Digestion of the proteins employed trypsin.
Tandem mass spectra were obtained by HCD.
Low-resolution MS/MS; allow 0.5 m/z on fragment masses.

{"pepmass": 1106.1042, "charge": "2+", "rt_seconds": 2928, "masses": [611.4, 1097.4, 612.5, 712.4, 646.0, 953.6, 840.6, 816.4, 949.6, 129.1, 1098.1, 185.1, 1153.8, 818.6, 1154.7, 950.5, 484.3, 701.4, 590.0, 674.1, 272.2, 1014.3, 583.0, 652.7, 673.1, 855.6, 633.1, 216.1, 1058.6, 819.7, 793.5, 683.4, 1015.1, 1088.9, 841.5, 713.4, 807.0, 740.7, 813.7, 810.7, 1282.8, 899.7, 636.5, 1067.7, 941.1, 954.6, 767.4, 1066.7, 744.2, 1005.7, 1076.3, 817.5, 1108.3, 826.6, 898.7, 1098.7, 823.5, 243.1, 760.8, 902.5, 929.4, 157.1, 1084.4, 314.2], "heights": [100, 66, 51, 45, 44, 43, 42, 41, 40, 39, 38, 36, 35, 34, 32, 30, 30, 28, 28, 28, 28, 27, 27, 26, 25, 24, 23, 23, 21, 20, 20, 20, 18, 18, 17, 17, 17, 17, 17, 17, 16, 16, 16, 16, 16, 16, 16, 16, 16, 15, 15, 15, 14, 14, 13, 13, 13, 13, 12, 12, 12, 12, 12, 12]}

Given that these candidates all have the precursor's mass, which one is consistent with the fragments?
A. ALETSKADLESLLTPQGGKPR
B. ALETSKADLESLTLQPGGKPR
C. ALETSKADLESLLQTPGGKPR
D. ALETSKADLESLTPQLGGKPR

ALETSKADLESLLQTPGGKPR, candidate C. Ion types: b and y; matched: 16 for A, 16 for B, 18 for C and 15 for D.

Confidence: 99%
Marked peaks:
y6+	611.4
parent-H2O++	1097.4
y6+ iso1	612.5
y7+	712.4
y9+	953.6
y8+ or b16-H2O++	840.6
b8+	816.4
y18++	949.6
parent-NH3++	1098.1
b2+	185.1
y11+	1153.8
y11+ iso1	1154.7
b5-H2O+	484.3
b7+	701.4
y2+	272.2
y19++	1014.3
y16++	855.6
b10+	1058.6
b7-H2O+	683.4
y7+ iso1	713.4
y12+	1282.8
y9+ iso1	954.6
y10+	1066.7
b8+ iso1	817.5
y8-NH3+	823.5
b9+	929.4
a2+ or y1-H2O+	157.1
b3+	314.2